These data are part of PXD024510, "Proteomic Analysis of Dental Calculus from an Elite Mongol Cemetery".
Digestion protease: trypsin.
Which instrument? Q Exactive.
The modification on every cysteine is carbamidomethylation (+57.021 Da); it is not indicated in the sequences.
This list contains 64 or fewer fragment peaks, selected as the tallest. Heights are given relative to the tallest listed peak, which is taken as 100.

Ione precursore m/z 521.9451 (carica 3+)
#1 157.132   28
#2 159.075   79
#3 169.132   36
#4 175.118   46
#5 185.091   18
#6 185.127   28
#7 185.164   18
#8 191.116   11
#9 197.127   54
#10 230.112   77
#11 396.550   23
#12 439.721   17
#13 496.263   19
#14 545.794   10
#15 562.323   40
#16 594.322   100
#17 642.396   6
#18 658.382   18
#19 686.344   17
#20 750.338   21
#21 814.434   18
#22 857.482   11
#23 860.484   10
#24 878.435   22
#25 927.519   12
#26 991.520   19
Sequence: SAAFPVIKDM[Oxidation]VVDR, probability 99%
Molecular formula: C69H114N18O21S
Calculated monoisotopic mass: 1562.8127 Da
Intensity explained: 77%
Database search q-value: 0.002
Precursor neutral mass: 1562.813 Da
Assigned peaks:
y1: 175.12
y6: 750.34
y7: 878.44
y7++: 439.72
y8: 991.52
y8++: 496.26
y9++: 545.79
y10++: 594.32
b2: 159.08
b3: 230.11
y7-CH4SO: 814.43
y8-CH4SO: 927.52
y10-CH4SO++: 562.32
b13-H2O++: 686.34
int PV-CO: 169.13
int PV: 197.13